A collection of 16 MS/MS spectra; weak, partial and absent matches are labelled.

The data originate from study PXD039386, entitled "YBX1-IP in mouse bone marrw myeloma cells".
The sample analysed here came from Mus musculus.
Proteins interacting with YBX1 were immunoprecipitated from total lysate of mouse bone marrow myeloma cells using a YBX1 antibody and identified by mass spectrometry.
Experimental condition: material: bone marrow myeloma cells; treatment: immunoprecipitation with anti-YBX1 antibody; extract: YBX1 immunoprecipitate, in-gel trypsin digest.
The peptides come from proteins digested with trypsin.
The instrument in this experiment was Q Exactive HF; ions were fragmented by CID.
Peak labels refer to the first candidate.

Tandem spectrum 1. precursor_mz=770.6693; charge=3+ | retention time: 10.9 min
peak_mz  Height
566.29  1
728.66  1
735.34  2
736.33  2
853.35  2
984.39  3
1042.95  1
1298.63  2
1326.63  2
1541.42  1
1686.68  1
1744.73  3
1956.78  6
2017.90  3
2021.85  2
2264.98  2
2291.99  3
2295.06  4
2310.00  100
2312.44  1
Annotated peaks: 853.35: y8, 984.39: y9, 1744.73: y19, 1956.78: y21, 1042.95: y22++, 566.29: b5, 1326.63: b15, 1298.63: a15, 2310.00: precursor
First choice: (+57.02)-APKPDGPGGGPGGSHMGGNYGDDR
Estimated confidence: 35%

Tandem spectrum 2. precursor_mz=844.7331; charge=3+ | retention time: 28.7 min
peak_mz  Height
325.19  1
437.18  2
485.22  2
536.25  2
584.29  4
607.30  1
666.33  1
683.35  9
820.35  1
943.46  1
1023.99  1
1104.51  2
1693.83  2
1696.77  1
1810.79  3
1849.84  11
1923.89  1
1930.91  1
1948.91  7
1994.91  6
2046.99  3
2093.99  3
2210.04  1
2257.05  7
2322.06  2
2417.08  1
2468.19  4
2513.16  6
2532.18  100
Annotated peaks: 820.35: y15++, 1849.84: y17, 1948.91: y18, 1104.51: y20++, 2322.06: y21, 325.19: b3, 485.22: b4, 584.29: b5, 683.35: b6, 1930.91: y18-H2O, 666.33: b6-NH3, 2532.18: precursor
First choice: PLNC(+57.02)VVPLGSPLNHGC(+57.02)GTM(+15.99)YSSR
Estimated confidence: 85%

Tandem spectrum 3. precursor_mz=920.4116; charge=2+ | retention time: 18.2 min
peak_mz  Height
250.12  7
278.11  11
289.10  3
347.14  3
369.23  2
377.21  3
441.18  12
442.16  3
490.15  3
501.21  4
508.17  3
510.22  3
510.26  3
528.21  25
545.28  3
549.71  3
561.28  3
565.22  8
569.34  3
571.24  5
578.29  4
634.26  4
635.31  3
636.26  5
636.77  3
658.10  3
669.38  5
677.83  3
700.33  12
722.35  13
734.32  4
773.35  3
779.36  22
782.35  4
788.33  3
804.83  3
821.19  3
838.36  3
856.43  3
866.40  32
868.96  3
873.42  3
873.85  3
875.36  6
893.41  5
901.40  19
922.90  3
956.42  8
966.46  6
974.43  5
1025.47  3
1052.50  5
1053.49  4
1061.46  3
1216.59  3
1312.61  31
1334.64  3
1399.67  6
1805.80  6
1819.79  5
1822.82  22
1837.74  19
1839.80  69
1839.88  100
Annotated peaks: 578.29: y6, 635.31: y7, 722.35: y8, 779.36: y9, 866.40: y10, 1052.50: y12, 1312.61: y14, 1399.67: y15, 700.33: y15++, 278.11: b2, 441.18: b3, 528.21: b4, 788.33: b6, 875.36: b7, 974.43: b8, 1061.46: b9, 773.35: y16-NH3++, 956.42: b8-H2O, 250.12: a2
First choice: (+57.02)-GYYSPYSVSGSGSTAGSR
Estimated confidence: 75%

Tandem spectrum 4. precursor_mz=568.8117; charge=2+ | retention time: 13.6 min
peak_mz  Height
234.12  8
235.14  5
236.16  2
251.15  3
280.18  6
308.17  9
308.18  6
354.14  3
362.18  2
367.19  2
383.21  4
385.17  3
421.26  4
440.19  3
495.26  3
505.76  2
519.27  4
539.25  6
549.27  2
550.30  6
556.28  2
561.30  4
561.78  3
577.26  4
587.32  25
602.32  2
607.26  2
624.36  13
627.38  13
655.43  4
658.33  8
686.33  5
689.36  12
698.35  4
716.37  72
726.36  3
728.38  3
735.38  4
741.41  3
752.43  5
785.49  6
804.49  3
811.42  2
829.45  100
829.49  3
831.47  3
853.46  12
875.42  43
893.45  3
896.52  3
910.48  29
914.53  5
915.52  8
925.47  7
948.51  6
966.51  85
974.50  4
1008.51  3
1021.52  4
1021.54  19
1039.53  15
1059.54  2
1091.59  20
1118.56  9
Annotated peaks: 587.32: y5, 716.37: y6, 829.45: y7, 966.51: y8, 308.17: b2, 421.26: b3, 550.30: b4, 735.38: b6, 948.51: y8-H2O, 280.18: a2, 251.15: HL internal
First choice: (+57.02)-LHLEGQQVR
Estimated confidence: 80%

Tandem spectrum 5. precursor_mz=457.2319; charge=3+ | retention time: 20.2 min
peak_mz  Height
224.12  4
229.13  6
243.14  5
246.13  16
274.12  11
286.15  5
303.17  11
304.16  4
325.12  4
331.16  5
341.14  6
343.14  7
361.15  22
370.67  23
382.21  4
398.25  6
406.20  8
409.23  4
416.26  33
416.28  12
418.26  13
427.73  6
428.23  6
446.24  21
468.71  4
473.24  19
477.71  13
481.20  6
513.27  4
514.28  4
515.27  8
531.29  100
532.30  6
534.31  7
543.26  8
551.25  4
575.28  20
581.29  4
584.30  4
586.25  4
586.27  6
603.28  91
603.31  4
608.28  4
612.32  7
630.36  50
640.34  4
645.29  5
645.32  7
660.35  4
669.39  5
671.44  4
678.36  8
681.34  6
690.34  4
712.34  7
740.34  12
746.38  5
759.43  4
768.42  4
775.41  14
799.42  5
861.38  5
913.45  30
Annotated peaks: 303.17: y3, 416.26: y4, 531.29: y5, 630.36: y6, 361.15: b3, 603.28: b5, 740.34: b6, 370.67: b6++, 477.71: b8++, 229.13: y2-NH3, 286.15: y3-NH3, 398.25: y4-H2O, 513.27: y5-H2O, 612.32: y11-H2O++, 274.12: b2-H2O, 343.14: b3-H2O, 586.25: b5-NH3, 468.71: b8-H2O++, 575.28: a5, 712.34: a6, 243.14: IE internal, 481.20: EHVD internal
First choice: QYS(-18.01)IEHVDLGAR
Estimated confidence: 80%
Runners-up: QYSIE(-18.01)HVDLGAR (5%)
Positional isomers that this scan does not fully resolve.

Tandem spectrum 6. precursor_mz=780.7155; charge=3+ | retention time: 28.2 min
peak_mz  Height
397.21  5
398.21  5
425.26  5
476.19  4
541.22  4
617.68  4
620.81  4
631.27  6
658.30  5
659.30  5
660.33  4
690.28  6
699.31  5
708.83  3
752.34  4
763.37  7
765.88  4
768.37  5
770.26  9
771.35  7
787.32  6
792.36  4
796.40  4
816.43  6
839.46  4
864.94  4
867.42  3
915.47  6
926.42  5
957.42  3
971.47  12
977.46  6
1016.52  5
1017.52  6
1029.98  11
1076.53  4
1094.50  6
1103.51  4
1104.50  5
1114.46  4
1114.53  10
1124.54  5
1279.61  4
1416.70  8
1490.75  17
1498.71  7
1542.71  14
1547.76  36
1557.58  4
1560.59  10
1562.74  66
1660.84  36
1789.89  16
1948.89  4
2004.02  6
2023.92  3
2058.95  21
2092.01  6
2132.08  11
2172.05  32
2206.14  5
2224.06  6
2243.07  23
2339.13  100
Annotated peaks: 425.26: y3, 816.43: y6, 1016.52: y8, 620.81: y10++, 2058.95: y17, 1029.98: y17++, 2172.05: y18, 2243.07: y19, 397.21: b4, 839.46: b8, 1017.52: y8 13C
First choice: PALDSELLTC(+57.02)HSAEYVEHLR
Estimated confidence: 85%

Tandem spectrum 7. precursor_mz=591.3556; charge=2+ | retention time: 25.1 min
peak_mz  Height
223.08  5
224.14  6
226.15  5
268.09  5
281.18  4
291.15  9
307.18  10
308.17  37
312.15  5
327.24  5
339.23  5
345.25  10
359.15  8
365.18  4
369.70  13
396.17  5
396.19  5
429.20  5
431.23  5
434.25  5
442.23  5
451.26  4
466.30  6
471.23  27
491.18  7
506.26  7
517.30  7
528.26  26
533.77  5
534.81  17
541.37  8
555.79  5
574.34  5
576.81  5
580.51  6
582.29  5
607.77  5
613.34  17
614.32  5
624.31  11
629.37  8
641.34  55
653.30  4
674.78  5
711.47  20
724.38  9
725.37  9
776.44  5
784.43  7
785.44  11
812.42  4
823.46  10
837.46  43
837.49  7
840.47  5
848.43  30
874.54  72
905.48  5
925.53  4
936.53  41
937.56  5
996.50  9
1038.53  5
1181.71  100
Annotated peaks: 345.25: y3, 541.37: y5, 711.47: y7, 874.54: y8, 534.81: y9++, 308.17: b2, 471.23: b3, 528.26: b4, 641.34: b5, 369.70: b6++, 837.46: b7, 936.53: b8, 327.24: y3-H2O, 613.34: a5, 1181.71: precursor, 431.23: YGLP internal
First choice: LH(+57.02)YGLPVVVK
Estimated confidence: 75%

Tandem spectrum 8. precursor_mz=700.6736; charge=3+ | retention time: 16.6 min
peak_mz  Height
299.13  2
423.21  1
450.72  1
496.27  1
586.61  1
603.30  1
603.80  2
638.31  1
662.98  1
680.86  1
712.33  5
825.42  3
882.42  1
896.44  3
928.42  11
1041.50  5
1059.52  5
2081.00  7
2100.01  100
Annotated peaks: 712.33: y6, 825.42: y7, 896.44: y8, 1059.52: y9, 882.42: y15++, 299.13: b4++, 928.42: b7, 1041.50: b8, 638.31: b10++, 2100.01: precursor
First choice: (+43.01)-RHEMPPHIYAISESAYR
Estimated confidence: 25%

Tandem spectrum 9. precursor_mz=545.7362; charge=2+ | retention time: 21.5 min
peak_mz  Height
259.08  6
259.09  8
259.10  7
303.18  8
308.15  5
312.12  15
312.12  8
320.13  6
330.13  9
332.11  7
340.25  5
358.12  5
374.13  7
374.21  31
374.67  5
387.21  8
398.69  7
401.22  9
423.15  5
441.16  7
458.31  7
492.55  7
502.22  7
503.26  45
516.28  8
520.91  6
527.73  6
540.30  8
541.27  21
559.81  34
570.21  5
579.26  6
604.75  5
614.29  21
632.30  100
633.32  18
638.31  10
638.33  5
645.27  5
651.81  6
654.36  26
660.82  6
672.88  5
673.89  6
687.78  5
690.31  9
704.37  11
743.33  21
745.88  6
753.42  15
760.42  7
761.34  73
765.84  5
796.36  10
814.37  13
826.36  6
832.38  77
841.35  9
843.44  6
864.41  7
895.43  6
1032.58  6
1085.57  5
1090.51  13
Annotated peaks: 303.18: y2, 374.21: y3, 503.26: y4, 632.30: y5, 761.34: y6, 832.38: y7, 259.09: b2, 330.13: b3, 614.29: y5-H2O, 743.33: y6-H2O, 814.37: y7-H2O, 312.12: b3-H2O, 441.16: b4-H2O, 570.21: b5-H2O
First choice: EEAEEEAQR
Estimated confidence: 99%

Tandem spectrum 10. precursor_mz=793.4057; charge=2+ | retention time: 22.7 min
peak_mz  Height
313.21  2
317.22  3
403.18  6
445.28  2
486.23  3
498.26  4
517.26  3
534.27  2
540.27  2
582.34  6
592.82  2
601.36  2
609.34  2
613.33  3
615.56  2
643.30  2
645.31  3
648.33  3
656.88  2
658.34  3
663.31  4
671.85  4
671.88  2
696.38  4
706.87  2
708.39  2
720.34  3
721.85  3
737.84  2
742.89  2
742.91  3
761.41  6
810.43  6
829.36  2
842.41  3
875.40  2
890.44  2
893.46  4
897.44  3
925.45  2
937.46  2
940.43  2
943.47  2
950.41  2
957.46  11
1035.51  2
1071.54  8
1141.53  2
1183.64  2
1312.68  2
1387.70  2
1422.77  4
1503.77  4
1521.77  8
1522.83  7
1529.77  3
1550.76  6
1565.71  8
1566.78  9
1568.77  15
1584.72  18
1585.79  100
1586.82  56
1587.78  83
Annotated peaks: 317.22: y3, 445.28: y4, 582.34: y5, 696.38: y6, 810.43: y7, 957.46: y8, 1183.64: y10, 1312.68: y11, 403.18: b4, 890.44: b8, 1141.53: b10, 720.34: b13++, 893.46: y8-CH4SO, 940.43: y8-NH3, 648.33: y11-NH3++, 498.26: b5-H2O, 761.41: precursor-CH4SO++, 1585.79: precursor
First choice: SSVELLM(+15.99)NNHQGIK
Estimated confidence: 90%

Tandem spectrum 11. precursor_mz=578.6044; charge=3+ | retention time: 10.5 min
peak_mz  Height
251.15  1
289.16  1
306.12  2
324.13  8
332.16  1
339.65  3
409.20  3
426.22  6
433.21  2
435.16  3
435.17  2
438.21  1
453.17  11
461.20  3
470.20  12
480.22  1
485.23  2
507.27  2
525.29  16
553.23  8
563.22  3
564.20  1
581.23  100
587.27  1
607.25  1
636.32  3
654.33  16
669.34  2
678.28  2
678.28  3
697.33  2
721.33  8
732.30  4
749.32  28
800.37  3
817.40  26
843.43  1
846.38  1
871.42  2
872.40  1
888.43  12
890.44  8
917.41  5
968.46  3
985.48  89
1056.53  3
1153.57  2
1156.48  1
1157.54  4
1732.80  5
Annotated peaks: 289.16: y2, 426.22: y3, 525.29: y4, 654.33: y5, 817.40: y6, 409.20: y6++, 888.43: y7, 985.48: y8, 1056.53: y9, 1153.57: y10, 324.13: b2, 453.17: b3, 581.23: b4, 678.28: b5, 339.65: b5++, 749.32: b6, 846.38: b7, 917.41: b8, 507.27: y4-H2O, 636.32: y5-H2O, 800.37: y6-NH3, 968.46: y8-NH3, 697.33: y12-NH3++, 306.12: b2-H2O, 435.16: b3-H2O, 563.22: b4-H2O, 564.20: b4-NH3, 732.30: b6-NH3, 553.23: a4, 721.33: a6, 332.16: PAY internal, 461.20: PAYE internal
First choice: (+57.02)-HEEQPAPAYEVHNR
Estimated confidence: 60%
Runners-up: H(+57.02)EEQPAPAYEVHNR (10%)
Positional isomers that this scan does not fully resolve.

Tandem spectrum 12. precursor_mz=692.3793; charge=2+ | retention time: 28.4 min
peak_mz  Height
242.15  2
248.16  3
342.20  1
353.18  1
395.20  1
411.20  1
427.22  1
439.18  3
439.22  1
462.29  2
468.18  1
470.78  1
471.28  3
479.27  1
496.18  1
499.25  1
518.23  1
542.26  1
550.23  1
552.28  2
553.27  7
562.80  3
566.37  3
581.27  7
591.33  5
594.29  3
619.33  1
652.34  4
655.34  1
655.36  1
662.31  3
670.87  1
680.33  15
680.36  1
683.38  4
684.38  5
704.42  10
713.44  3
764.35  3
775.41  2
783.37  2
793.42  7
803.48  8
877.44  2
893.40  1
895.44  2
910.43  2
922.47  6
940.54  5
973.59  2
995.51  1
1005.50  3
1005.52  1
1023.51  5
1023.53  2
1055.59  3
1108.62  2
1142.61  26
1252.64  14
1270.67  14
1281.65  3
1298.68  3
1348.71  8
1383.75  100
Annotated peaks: 248.16: y2, 462.29: y4, 591.33: y5, 704.42: y6, 803.48: y7, 940.54: y8, 470.78: y8++, 1055.59: y9, 1142.61: y10, 1270.67: y11, 242.15: b2, 581.27: b5, 680.33: b6, 793.42: b7, 922.47: b8, 1023.51: b9, 619.33: b11++, 562.80: y10-H2O++, 1252.64: y11-H2O, 662.31: b6-H2O, 775.41: b7-H2O, 1005.50: b9-H2O, 553.27: a5, 652.34: a6, 995.51: a9, 683.38: precursor-H2O++, 1383.75: precursor, 342.20: VIE internal, 468.18: QSDH internal
First choice: LQSDHVIETLTK
Estimated confidence: 99%

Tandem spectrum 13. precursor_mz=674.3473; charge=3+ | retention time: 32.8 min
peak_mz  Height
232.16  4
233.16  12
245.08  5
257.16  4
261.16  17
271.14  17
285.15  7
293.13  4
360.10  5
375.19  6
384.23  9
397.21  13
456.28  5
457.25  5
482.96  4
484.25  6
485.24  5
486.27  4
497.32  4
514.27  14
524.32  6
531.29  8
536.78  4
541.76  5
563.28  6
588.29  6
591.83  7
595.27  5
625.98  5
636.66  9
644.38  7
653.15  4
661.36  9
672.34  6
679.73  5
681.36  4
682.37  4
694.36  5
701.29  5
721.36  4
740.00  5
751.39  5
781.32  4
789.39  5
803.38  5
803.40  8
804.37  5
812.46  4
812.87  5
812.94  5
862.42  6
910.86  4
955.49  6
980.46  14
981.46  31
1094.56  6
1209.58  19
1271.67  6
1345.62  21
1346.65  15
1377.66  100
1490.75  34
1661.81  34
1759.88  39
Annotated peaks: 694.36: y5, 981.46: y7, 1094.56: y8, 1209.58: y9, 1377.66: y11, 1490.75: y12, 1661.81: y14, 636.66: y16+++, 261.16: b2, 531.29: b5, 644.38: b6, 812.46: b8, 514.27: b5-NH3, 233.16: a2, 245.08: DE internal, 285.15: GNL internal, 397.21: LPAD internal
First choice: LFVGNLPADITE(+57.02)DEFKR
Estimated confidence: 30%
Runners-up: LFVGNLPADITEDEFK(+57.02)R (20%); LFVGNLPADITEDE(+57.02)FKR (15%); LFVGNLPADITED(+57.02)EFKR (10%)
Positional isomers that this scan does not fully resolve.

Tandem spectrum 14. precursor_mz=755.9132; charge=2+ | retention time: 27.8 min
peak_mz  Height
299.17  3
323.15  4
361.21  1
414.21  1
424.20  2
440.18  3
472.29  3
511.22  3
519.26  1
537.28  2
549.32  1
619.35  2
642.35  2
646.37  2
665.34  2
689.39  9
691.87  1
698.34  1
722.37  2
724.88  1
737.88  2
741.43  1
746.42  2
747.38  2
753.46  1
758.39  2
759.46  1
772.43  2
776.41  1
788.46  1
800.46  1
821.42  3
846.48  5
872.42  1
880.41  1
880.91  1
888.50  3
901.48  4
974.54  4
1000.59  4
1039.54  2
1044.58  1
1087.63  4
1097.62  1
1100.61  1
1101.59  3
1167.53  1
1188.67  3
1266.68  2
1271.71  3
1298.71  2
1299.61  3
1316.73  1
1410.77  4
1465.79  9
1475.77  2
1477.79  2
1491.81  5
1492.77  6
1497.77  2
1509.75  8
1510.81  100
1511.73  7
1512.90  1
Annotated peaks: 472.29: y4, 619.35: y5, 846.48: y8, 974.54: y9, 1087.63: y10, 1188.67: y11, 1316.73: y12, 323.15: b2, 424.20: b3, 537.28: b4, 665.34: b5, 821.42: b7, 1039.54: b9, 772.43: y7-NH3, 1298.71: y12-H2O, 519.26: b4-H2O, 1510.81: precursor
First choice: H(+57.02)QTLQGVAFPISR
Estimated confidence: 60%
Runners-up: (+57.02)-HQTLQGVAFPISR (30%)
Positional isomers that this scan does not fully resolve.

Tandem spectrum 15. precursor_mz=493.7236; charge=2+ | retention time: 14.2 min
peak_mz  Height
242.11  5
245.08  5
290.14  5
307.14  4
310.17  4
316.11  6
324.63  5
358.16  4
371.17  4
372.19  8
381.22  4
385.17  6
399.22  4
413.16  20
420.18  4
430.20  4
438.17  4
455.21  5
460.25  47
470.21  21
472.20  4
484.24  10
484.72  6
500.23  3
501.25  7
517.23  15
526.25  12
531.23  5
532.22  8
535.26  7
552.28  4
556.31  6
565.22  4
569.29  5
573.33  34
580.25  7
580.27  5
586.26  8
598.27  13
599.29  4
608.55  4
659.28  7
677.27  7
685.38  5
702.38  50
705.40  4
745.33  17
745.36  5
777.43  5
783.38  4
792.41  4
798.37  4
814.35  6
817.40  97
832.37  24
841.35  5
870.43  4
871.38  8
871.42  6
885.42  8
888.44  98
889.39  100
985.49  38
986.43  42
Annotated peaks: 310.17: y2, 470.21: y3, 598.27: y4, 745.33: y5, 832.37: y6, 889.39: y7, 242.11: b3, 517.23: b5, 677.27: b6, 580.25: y4-H2O, 814.35: y6-H2O, 871.38: y7-H2O, 371.17: b4-H2O, 484.72: precursor-H2O++, 986.43: precursor, 420.18: GSFQ internal
First choice: PGSFQC(+57.02)YK
Estimated confidence: 99%

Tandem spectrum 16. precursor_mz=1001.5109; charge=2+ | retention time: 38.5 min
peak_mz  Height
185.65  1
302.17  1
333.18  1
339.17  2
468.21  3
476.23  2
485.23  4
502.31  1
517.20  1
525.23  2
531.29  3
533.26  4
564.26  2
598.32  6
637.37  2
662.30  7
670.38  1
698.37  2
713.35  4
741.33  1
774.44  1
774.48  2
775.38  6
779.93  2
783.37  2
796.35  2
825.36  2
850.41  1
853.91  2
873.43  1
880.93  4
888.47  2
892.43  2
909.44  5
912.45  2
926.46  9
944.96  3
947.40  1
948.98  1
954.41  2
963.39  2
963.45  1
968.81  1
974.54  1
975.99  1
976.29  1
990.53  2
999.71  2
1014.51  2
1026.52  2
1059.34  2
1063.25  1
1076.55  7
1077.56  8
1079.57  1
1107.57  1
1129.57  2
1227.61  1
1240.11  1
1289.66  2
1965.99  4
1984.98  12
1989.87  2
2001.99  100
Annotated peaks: 333.18: y2, 533.26: y4, 662.30: y5, 775.38: y6, 888.47: y7, 1076.55: y9, 1289.66: y11, 880.93: y15++, 944.96: y16++, 485.23: b4, 598.32: b5, 713.35: b6, 926.46: b8, 1227.61: b11, 339.17: b3-NH3, 468.21: b4-NH3, 909.44: b8-NH3, 1077.56: y9 13C
First choice: LQNELDNVSTLLEEAE(+57.02)K
Estimated confidence: 65%